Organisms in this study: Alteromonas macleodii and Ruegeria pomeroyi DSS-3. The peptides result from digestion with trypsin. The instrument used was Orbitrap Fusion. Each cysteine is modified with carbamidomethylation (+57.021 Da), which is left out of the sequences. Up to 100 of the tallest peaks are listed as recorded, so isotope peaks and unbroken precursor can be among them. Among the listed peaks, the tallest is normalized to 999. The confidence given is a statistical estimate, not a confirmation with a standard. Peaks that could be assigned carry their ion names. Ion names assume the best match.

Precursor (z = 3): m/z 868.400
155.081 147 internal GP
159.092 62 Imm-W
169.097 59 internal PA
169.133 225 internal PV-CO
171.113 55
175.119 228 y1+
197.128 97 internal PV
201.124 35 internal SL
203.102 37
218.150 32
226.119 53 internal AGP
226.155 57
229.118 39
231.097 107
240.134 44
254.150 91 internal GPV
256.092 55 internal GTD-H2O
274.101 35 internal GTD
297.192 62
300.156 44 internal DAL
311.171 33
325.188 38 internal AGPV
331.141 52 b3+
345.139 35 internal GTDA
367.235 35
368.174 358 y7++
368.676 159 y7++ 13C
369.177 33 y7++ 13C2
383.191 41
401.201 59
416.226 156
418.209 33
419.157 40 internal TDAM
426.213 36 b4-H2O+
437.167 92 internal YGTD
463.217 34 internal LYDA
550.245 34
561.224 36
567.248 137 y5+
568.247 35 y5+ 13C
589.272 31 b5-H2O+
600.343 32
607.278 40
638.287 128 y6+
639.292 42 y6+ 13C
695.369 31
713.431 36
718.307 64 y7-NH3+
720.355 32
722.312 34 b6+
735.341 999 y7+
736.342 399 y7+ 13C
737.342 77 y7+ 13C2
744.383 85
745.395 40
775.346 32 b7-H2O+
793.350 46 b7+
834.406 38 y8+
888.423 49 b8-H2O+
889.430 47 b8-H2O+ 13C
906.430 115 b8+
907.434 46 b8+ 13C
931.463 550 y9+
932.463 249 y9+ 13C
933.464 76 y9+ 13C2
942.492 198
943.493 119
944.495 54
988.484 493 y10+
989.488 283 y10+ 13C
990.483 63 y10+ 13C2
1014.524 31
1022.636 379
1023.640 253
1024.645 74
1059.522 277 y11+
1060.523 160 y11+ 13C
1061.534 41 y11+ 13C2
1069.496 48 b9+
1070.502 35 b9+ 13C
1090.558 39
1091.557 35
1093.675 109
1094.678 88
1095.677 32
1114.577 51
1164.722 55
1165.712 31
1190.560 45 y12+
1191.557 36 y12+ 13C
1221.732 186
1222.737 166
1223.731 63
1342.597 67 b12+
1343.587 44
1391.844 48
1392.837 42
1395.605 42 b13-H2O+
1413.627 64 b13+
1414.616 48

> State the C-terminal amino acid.
It is arginine (R).

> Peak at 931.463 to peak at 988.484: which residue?
The two peaks differ by 57.021; this matches glycine (G), residue mass 57.021.

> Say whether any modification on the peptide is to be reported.
Nope.

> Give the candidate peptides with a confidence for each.
WGSLYDALYGTDAMAGPVPAGGYDR [98%]

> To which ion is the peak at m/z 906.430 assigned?
The peak at m/z 906.430 comes from b8+, that is, the first 8 residues (WGSLYDAL), charge 1+.

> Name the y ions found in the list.
y1, y5, y6, y7, y8, y9, y10, y11 and y12.

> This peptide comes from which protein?
Malate synthase G (glcB, Q5LPK9, Ruegeria pomeroyi), residues 135 to 159.

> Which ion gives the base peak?
m/z 735.341 represents y7+, namely the last 7 residues (PAGGYDR), charge 1+.